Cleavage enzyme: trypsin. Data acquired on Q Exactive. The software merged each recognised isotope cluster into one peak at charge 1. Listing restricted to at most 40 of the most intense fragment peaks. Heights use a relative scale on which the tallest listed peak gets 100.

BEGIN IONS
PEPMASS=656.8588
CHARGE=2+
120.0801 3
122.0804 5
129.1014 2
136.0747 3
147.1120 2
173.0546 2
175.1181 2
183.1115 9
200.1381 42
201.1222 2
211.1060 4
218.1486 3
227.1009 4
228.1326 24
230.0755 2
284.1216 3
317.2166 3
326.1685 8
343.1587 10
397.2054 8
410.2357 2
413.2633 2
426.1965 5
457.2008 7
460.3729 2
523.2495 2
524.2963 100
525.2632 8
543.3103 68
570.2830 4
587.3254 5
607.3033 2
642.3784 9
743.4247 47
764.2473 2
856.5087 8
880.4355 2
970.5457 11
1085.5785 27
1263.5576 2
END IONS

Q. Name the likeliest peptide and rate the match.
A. NLDNITVPEVAK
Conf.: 99%
Next best: n/a

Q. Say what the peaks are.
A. 129.10 is y1-H2O; 147.11 is y1; 200.14 is a2; 201.12 is y2-NH3; 211.11 is b2-NH3; 218.15 is y2; 227.10 is internal PE; 228.13 is b2; 230.08 is internal DN; 317.22 is y3; 326.17 is internal VPE; 343.16 is b3; 397.21 is internal PEVA; 457.20 is b4; 543.31 is y5; 570.28 is b5; 642.38 is y6; 743.42 is y7; 856.51 is y8; 970.55 is y9; 1085.58 is y10

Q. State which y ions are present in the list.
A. y1, y2, y3, y5, y6, y7, y8, y9 and y10.

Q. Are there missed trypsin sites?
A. No site was missed.

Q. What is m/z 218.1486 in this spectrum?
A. m/z 218.1486 is y2: the last 2 residues (AK), charge 1+.